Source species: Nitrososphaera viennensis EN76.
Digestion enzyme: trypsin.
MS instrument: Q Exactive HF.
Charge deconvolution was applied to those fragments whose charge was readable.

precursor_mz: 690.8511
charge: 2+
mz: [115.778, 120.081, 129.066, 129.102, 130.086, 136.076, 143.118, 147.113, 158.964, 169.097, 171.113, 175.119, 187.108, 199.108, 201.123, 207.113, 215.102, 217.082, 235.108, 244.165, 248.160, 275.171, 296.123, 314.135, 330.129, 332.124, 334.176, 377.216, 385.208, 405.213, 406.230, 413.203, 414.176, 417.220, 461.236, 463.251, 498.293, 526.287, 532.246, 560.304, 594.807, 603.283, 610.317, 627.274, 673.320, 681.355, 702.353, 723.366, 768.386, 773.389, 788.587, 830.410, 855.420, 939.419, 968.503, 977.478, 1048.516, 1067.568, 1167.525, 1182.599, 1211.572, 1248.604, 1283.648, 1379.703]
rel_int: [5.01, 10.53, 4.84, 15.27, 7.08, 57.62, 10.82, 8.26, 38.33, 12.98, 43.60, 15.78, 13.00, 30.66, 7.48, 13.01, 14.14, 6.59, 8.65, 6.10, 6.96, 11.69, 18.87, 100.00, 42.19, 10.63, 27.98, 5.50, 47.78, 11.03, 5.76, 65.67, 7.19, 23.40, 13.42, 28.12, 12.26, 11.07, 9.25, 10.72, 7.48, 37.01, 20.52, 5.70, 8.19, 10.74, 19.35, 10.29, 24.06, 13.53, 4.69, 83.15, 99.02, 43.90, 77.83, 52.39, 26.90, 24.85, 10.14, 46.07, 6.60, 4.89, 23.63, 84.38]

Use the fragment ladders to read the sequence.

Taking the precursor at m/z 690.8511 with its charge of 2+, we get a neutral mass of 1379.688 Da.

Series: y; read from: C-terminus; start: water plus a proton (19.018):
y1 147.113: +128.095 = K
y2 248.160: +101.047 = T
y4 406.230: +158.070 = tentatively A + S, or G + T, order unknown
y5 463.251: +57.021 = G
y6 610.317: +147.066 = F
y7 681.355: +71.038 = A
y8 768.386: +87.031 = S
y9 855.420: +87.034 = S
y10 968.503: +113.083 = L/I
y11 1067.568: +99.065 = V
y12 1182.599: +115.031 = D
y13 1283.648: +101.049 = T
From the end of the y ladder to the whole peptide (MH+): 97.05 = P

b ladder, starting at 1.007 for a proton, read from the N-terminus:
b2 199.108: +198.101 = tentatively P + T, order unknown
b3 314.135: +115.027 = D
b4 413.203: +99.068 = V
b5 526.287: +113.084 = L/I

Result: PTDVLSSAFG[gap 158.070]TK, incomplete where a mass is shown. L = Leu or Ile.

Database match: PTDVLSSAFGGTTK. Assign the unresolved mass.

GT accounts for the 158.070 gap (calc. 158.069).
Its calculated mass is 1379.693 Da, and the precursor gives 1379.688.

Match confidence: 99%
Annotation:
mz,ion
314.135,b3
855.420,y9
968.503,y10
413.203,b4
385.208,a4
1182.599,y12
171.113,a2
199.108,b2
463.251,y5
1067.568,y11
768.386,y8
1283.648,y13
610.317,y6
296.123,b3-H2O
129.102,y1-H2O
215.102,int DV
187.108,int DV-CO
498.293,a5
526.287,b5
681.355,y7
120.081,Imm-F
147.113,y1
201.123,int LS
130.086,y1-NH3
248.160,y2
217.082,int TD
406.230,y4